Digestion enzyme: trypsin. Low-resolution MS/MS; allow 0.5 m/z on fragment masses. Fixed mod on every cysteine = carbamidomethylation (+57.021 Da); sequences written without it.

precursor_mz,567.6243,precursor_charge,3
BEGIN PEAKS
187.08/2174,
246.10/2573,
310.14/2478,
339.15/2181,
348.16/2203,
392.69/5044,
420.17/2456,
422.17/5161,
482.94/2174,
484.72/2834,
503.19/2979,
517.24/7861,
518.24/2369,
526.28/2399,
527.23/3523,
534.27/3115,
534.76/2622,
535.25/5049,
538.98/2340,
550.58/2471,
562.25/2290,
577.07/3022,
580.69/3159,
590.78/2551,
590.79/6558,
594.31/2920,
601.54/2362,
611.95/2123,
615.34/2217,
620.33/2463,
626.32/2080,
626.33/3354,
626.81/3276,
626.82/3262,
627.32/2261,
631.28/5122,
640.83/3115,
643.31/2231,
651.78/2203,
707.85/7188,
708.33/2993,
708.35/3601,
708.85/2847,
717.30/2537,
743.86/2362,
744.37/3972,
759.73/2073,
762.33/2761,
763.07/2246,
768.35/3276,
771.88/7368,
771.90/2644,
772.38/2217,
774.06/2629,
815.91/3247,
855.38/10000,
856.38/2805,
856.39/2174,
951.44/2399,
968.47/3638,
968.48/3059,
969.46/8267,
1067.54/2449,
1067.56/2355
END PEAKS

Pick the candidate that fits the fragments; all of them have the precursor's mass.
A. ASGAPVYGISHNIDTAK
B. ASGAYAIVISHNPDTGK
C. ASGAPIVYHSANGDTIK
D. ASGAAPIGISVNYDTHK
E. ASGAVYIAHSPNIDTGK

The answer is B, ASGAYAIVISHNPDTGK. Number of matched b and y ions: 5 for A, 15 for B, 5 for C, 5 for D and 9 for E.

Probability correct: 99%
Peak identities: y4 420.17 | y5 517.24 | y6 631.28 | y7 768.35 | y8 855.38 | y9 968.47 | y9++ 484.72 | y10 1067.54 | y10++ 534.27 | y11++ 590.79 | y12++ 626.33 | y13++ 707.85 | y14++ 743.86 | y15++ 771.88 | y16++ 815.91 | y2-NH3 187.08 | y9-NH3 951.44 | y15-H2O++ 763.07 | b6-H2O 503.19 | y5 iso1 518.24 | y8 iso1 856.38